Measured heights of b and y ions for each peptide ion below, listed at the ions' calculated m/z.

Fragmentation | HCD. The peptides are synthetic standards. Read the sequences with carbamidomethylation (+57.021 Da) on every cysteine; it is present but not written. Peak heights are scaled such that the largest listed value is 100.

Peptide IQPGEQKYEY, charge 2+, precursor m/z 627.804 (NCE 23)
• (182.081, 2) <y1>
• (242.150, 49) <b2>
• (311.124, 1) <y2>
• (507.232, 57) <y8²⁺>
• (525.267, 1) <b5>
• (537.267, 3) <b9²⁺>
• (571.262, 2) <y9²⁺>
• (602.282, 1) <y4>
• (730.341, 1) <y5>
• (781.420, 1) <b7>
• (859.383, 1) <y6>
• (916.405, 2) <y7>
• (944.484, 1) <b8>
• (1013.457, 100) <y8>
• (1073.526, 2) <b9>

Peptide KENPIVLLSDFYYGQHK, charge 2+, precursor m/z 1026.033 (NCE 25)
• (147.113, 100) <y1>
• (284.172, 24) <y2>
• (372.188, 32) <b3>
• (469.252, 16) <y4>
• (582.325, 27) <b5>
• (632.315, 12) <y5>
• (681.393, 35) <b6>
• (794.477, 27) <b7>
• (795.378, 12) <y6>
• (897.465, 22) <y15²⁺>
• (907.561, 31) <b8>
• (942.447, 22) <y7>
• (952.981, 32) <b16²⁺>
• (961.986, 28) <y16²⁺>
• (1057.474, 16) <y8>
• (1109.620, 23) <b10>
• (1144.506, 43) <y9>
• (1257.590, 33) <y10>
• (1370.674, 60) <y11>
• (1419.752, 10) <b12>
• (1469.742, 28) <y12>
• (1582.815, 13) <b13>
• (1582.826, 13) <y13>
• (1679.879, 18) <y14>
• (1767.895, 19) <b15>

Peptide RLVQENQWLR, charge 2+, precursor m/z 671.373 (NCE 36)
• (175.119, 100) <y1>
• (288.203, 7) <y2>
• (369.261, 7) <b3>
• (370.706, 11) <b6²⁺>
• (434.735, 7) <b7²⁺>
• (474.282, 7) <y3>
• (497.319, 18) <b4>
• (527.775, 6) <b8²⁺>
• (602.341, 5) <y4>
• (626.362, 18) <b5>
• (716.384, 27) <y5>
• (740.405, 21) <b6>
• (845.426, 7) <y6>
• (868.464, 59) <b7>
• (973.485, 19) <y7>
• (1054.543, 36) <b8>
• (1072.553, 43) <y8>
• (1167.627, 19) <b9>
• (1185.637, 43) <y9>

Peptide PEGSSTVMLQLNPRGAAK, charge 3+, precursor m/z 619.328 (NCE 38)
• (145.097, 8) <y3²⁺>
• (147.113, 46) <y1>
• (218.150, 11) <y2>
• (227.103, 73) <b2>
• (284.124, 36) <b3>
• (300.185, 6) <y6²⁺>
• (371.156, 22) <b4>
• (458.188, 10) <b5>
• (502.310, 9) <y5>
• (534.320, 8) <y10²⁺>
• (559.236, 20) <b6>
• (599.362, 82) <y6>
• (599.840, 9) <y11²⁺>
• (658.304, 43) <b7>
• (713.405, 79) <y7>
• (789.345, 22) <b8>
• (815.441, 5) <y16²⁺>
• (826.489, 100) <y8>
• (879.962, 6) <y17²⁺>
• (902.429, 5) <b9>
• (954.548, 89) <y9>
• (1067.632, 67) <y10>
• (1198.672, 54) <y11>
• (1297.741, 15) <y12>

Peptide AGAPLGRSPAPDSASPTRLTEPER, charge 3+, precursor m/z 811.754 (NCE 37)
• (129.066, 11) <b2>
• (175.119, 87) <y1>
• (200.103, 9) <b3>
• (297.156, 6) <b4>
• (401.214, 49) <y3>
• (530.257, 3) <y4>
• (549.799, 6) <y9²⁺>
• (623.362, 9) <b7>
• (631.305, 9) <y5>
• (672.349, 100) <y12²⁺>
• (710.394, 6) <b8>
• (744.389, 7) <y6>
• (778.389, 10) <y14²⁺>
• (845.437, 5) <b18²⁺>
• (862.434, 29) <y16²⁺>
• (878.484, 17) <b10>
• (905.950, 18) <y17²⁺>
• (952.503, 4) <b20²⁺>
• (1017.024, 21) <b21²⁺>
• (1090.564, 46) <b12>
• (1130.072, 16) <b23²⁺>
• (1248.633, 4) <b14>
• (1335.665, 5) <b15>

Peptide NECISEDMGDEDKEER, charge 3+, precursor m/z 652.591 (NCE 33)
• (175.119, 20) <y1>
• (217.106, 2) <y3²⁺>
• (244.093, 31) <b2>
• (304.162, 14) <y2>
• (338.667, 3) <y5²⁺>
• (403.188, 2) <y6²⁺>
• (404.123, 27) <b3>
• (433.204, 11) <y3>
• (460.701, 3) <y7²⁺>
• (489.212, 13) <y8²⁺>
• (554.732, 37) <y9²⁺>
• (561.299, 18) <y4>
• (612.246, 28) <y10²⁺>
• (676.326, 13) <y5>
• (676.767, 10) <y11²⁺>
• (720.283, 100) <y12²⁺>
• (776.825, 33) <y13²⁺>
• (805.369, 17) <y6>
• (848.309, 7) <b7>
• (856.841, 26) <y14²⁺>
• (920.396, 10) <y7>
• (977.417, 41) <y8>
• (1108.458, 16) <y9>
• (1223.484, 16) <y10>
• (1352.527, 4) <y11>
• (1439.559, 17) <y12>

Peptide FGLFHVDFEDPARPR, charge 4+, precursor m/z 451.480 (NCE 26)
• (175.119, 1) <y1>
• (205.097, 6) <b2>
• (250.159, 1) <y4²⁺>
• (272.172, 2) <y2>
• (298.685, 93) <y5²⁺>
• (301.658, 2) <b5²⁺>
• (318.181, 2) <b3>
• (356.198, 6) <y6²⁺>
• (408.706, 1) <b7²⁺>
• (420.720, 1) <y7²⁺>
• (446.890, 26) <y11³⁺>
• (465.250, 1) <b4>
• (494.254, 12) <y8²⁺>
• (495.913, 22) <y12³⁺>
• (499.310, 1) <y4>
• (533.607, 15) <y13³⁺>
• (546.761, 1) <b9²⁺>
• (551.767, 24) <y9²⁺>
• (552.615, 100) <y14³⁺>
• (596.363, 4) <y5>
• (601.302, 26) <y10²⁺>
• (602.309, 8) <b5>
• (604.275, 1) <b10²⁺>
• (669.831, 15) <y11²⁺>
• (701.377, 1) <b6>
• (711.390, 1) <y6>
• (816.404, 2) <b7>
• (963.472, 1) <b8>
• (987.501, 1) <y8>
• (1092.515, 1) <b9>

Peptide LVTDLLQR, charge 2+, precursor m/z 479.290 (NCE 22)
• (175.119, 3) <y1>
• (213.160, 57) <b2>
• (265.176, 1) <y4²⁺>
• (303.178, 5) <y2>
• (314.207, 5) <b3>
• (322.690, 1) <y5²⁺>
• (373.214, 11) <y6²⁺>
• (416.262, 9) <y3>
• (422.748, 2) <y7²⁺>
• (429.234, 3) <b4>
• (529.346, 8) <y4>
• (542.318, 2) <b5>
• (644.373, 10) <y5>
• (655.403, 1) <b6>
• (745.420, 100) <y6>
• (783.461, 1) <b7>
• (844.489, 5) <y7>

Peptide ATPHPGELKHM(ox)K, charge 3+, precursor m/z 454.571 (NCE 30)
• (147.113, 18) <y1>
• (173.092, 39) <b2>
• (294.148, 13) <y2>
• (336.697, 16) <y5²⁺>
• (429.729, 3) <y7²⁺>
• (431.207, 23) <y3>
• (478.255, 100) <y8²⁺>
• (546.785, 31) <y9²⁺>
• (559.302, 10) <y4>
• (595.311, 41) <y10²⁺>
• (645.835, 3) <y11²⁺>
• (858.450, 9) <y7>
• (955.503, 78) <y8>

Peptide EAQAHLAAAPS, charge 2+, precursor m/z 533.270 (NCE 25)
• (106.050, 5) <y1>
• (201.087, 3) <b2>
• (203.103, 100) <y2>
• (274.140, 7) <y3>
• (396.704, 2) <b8²⁺>
• (416.214, 7) <y5>
• (432.222, 4) <b9²⁺>
• (433.230, 1) <y9²⁺>
• (480.749, 12) <b10²⁺>
• (537.242, 2) <b5>
• (650.326, 6) <b6>
• (666.357, 1) <y7>
• (721.363, 7) <b7>
• (737.394, 1) <y8>
• (792.400, 21) <b8>
• (863.437, 88) <b9>
• (865.453, 1) <y9>
• (960.490, 5) <b10>

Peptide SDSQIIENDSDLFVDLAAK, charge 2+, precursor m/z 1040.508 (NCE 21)
• (147.113, 7) <y1>
• (203.066, 4) <b2>
• (218.150, 22) <y2>
• (289.187, 21) <y3>
• (402.271, 10) <y4>
• (418.157, 38) <b4>
• (517.298, 38) <y5>
• (531.241, 87) <b5>
• (616.366, 23) <y6>
• (644.325, 63) <b6>
• (763.435, 27) <y7>
• (773.368, 34) <b7>
• (831.933, 5) <y15²⁺>
• (876.519, 10) <y8>
• (887.411, 9) <b8>
• (895.962, 7) <y16²⁺>
• (939.478, 12) <y17²⁺>
• (991.546, 9) <y9>
• (1002.437, 12) <b9>
• (1078.578, 20) <y10>
• (1089.469, 5) <b10>
• (1193.605, 24) <y11>
• (1204.496, 7) <b11>
• (1307.648, 53) <y12>
• (1317.580, 9) <b12>
• (1436.690, 100) <y13>
• (1464.649, 11) <b13>
• (1549.774, 95) <y14>
• (1563.717, 10) <b14>
• (1662.859, 13) <y15>
• (1678.744, 6) <b15>
• (1791.828, 7) <b16>
• (1862.865, 7) <b17>
• (1933.903, 4) <b18>

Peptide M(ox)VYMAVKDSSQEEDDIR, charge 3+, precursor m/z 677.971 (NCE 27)
• (175.119, 8) <y1>
• (247.111, 35) <b2>
• (288.203, 56) <y2>
• (403.230, 9) <y3>
• (410.174, 32) <b3>
• (518.257, 6) <y4>
• (541.215, 5) <b4>
• (612.252, 3) <b5>
• (647.299, 18) <y5>
• (661.297, 21) <y11²⁺>
• (710.831, 20) <y12²⁺>
• (711.320, 15) <b6>
• (746.350, 40) <y13²⁺>
• (776.342, 17) <y6>
• (811.870, 41) <y14²⁺>
• (893.402, 100) <y15²⁺>
• (904.401, 7) <y7>
• (942.936, 6) <y16²⁺>
• (991.433, 5) <y8>
• (1078.465, 9) <y9>
• (1193.492, 19) <y10>
• (1321.587, 7) <y11>

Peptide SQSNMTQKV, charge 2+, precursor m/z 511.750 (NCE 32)
• (118.086, 5) <y1>
• (216.098, 83) <b2>
• (246.181, 42) <y2>
• (303.130, 9) <b3>
• (374.240, 14) <y3>
• (453.211, 1) <b8²⁺>
• (468.234, 2) <y8²⁺>
• (475.287, 30) <y4>
• (548.213, 6) <b5>
• (606.328, 14) <y5>
• (649.261, 2) <b6>
• (720.371, 17) <y6>
• (777.320, 1) <b7>
• (807.403, 100) <y7>